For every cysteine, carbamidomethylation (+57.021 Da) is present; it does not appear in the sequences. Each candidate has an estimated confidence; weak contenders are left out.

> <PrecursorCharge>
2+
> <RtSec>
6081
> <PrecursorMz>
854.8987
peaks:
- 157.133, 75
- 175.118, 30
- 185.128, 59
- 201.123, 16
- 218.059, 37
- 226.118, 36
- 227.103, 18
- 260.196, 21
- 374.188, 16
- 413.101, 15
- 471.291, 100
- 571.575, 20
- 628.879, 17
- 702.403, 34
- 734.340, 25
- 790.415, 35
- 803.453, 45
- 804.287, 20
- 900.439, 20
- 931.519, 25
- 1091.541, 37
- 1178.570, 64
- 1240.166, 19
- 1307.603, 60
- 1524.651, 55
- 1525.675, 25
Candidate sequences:
1. AIGCESCQTAEELLK (prob. 99%)
Molecular formula: C69H117N19O27S2
Precursor error: +1.2 ppm
Matched intensity: 58%
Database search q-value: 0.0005
Protein match: Glutaredoxin-like protein (gua, O66753)
Fragment assignments: 157.13: a2, 1178.57: y10, 1307.60: y11, 185.13: b2, 1524.65: y13, 803.45: y7, 218.06: int. GC, 1091.54: y9, 702.40: y6, 734.34: y12 2+, 931.52: y8, 260.20: y2

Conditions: Organism(s): Aquifex aeolicus. The proteins had been digested by trypsin. Acquisition details: instrument Q Exactive, fragmentation HCD.